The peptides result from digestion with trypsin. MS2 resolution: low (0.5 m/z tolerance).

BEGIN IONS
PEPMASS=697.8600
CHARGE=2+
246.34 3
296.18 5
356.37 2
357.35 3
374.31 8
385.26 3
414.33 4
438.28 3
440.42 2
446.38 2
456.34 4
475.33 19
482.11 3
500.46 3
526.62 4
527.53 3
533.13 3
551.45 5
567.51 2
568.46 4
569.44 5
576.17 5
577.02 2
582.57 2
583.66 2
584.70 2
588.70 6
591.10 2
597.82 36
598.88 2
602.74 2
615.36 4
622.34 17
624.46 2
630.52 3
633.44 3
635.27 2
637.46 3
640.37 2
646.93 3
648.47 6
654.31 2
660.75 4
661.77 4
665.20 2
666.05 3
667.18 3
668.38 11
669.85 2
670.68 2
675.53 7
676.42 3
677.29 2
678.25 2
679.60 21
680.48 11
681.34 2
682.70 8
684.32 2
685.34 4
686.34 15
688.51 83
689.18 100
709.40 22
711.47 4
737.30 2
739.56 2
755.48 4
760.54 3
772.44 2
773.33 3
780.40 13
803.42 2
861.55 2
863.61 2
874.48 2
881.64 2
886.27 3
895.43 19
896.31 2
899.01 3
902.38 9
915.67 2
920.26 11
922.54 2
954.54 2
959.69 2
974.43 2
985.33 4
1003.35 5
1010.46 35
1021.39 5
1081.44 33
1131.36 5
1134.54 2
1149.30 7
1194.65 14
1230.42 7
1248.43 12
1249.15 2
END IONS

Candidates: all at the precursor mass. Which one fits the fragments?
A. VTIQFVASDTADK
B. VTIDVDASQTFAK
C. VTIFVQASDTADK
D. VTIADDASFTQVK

Candidate D. Matched ions (b and y): 6 for A, 6 for B, 6 for C and 21 for D.

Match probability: 0.99
Interpreted peaks: 246.34 is y2, 296.18 is b3-H2O, 374.31 is y3, 385.26 is b4, 475.33 is y4, 482.11 is b5-H2O, 597.82 is y11^2+, 615.36 is b6, 622.34 is y5, 668.38 is b7-H2O, 686.34 is b7, 689.18 is parent-H2O^2+, 709.40 is y6, 755.48 is b8-H2O, 773.33 is b8, 780.40 is y7, 895.43 is y8, 896.31 is y8 isotope, 902.38 is b9-H2O, 920.26 is b9, 1010.46 is y9, 1021.39 is b10, 1081.44 is y10, 1194.65 is y11, 1248.43 is b12